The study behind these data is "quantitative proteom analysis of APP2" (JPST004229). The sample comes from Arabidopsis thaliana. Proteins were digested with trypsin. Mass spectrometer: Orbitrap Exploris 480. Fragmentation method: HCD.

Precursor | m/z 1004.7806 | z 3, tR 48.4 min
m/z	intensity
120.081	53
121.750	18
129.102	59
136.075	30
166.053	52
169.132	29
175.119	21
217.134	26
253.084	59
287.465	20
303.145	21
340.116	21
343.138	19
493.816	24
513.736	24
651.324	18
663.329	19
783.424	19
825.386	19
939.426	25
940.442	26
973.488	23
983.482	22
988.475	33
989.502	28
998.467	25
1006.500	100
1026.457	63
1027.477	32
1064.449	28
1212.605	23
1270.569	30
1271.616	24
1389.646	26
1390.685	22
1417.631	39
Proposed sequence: YRPASSYNSPFFTTNSGAPVWNNNSSM(+15.99) [good]
Mods: oxidation on M27
Chemical formula: C132H186N36O44S
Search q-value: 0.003
Precursor neutral mass: 3011.320 Da
Termini: one end was not made by the enzyme
Residues the ladder does not order: Y1-Y7, P10-F11, T13-A18, P19-N24
Interpreted peaks: b(9) at 1026.457; y(2) at 253.084; immonium F at 120.081; y(1) at 166.053; b(12) at 1417.631; b(11) at 1270.569; immonium Y at 136.075; y(9) at 1064.449; a(12) at 1389.646; a(9) at 998.467; b(8) at 939.426; b(9)^2 at 513.736; b(2)-NH3 at 303.145; y(3) at 340.116; b(7) at 825.386